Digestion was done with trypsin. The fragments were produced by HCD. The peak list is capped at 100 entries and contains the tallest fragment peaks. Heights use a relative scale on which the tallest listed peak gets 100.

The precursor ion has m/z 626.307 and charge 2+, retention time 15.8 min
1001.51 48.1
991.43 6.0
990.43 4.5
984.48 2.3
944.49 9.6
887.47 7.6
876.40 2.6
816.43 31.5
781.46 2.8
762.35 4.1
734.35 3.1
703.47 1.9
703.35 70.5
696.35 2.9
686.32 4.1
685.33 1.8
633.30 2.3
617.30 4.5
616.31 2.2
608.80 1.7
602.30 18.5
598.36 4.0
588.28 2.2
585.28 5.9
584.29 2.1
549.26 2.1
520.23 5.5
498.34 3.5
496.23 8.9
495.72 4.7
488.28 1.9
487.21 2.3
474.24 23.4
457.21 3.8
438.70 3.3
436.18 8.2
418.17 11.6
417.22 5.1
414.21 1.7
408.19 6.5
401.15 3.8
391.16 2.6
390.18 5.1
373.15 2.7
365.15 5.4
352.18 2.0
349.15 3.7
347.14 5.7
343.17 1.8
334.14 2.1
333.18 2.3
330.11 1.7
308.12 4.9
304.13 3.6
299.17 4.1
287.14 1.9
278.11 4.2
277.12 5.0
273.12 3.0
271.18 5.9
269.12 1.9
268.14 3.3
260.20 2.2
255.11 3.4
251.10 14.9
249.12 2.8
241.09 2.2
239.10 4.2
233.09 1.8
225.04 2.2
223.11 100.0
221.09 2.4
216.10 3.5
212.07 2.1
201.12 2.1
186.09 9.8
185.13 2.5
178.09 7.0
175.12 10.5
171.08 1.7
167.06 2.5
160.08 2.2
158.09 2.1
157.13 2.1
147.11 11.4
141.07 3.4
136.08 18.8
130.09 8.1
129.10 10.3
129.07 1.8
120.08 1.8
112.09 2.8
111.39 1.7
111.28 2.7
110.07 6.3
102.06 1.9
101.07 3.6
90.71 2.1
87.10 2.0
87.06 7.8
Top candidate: SYGGAITQGGGQR
Probability correct: 99%
Modified residues: none | Calculated monoisotopic mass: 1250.6004 Da | Matched intensity: 69% | Bonds covered: 9 of 12 | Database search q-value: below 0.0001 | Observed mass: 1250.599 Da | Stretches of unproven order: S1-Y2, G10-Q12
Annotated peaks:
  101.07 Q immonium
  112.09 R-NH3 immonium
  129.07 internal GA
  136.08 Y immonium
  157.13 internal AI-CO
  158.09 y1-NH3
  175.12 y1
  185.13 internal AI
  186.09 internal QG
  221.09 internal YG
  223.11 a2
  233.09 b2-H2O
  251.10 b2
  269.12 internal TQG-H2O
  278.11 internal YGG
  287.14 internal TQG
  299.17 internal GGAI
  308.12 b3
  343.17 y3-NH3
  347.14 b4-H2O
  349.15 internal YGGA
  352.18 y7++
  365.15 b4
  408.19 a5
  417.22 y4
  418.17 b5-H2O
  436.18 b5
  457.21 y5-NH3
  474.24 y5
  549.26 b6
  585.28 y6-NH3
  602.30 y6
  617.30 p-H2O++
  685.33 y7-H2O
  686.32 y7-NH3
  703.35 y7
  816.43 y8
  887.47 y9
  944.49 y10
  984.48 y11-NH3
  1001.51 y11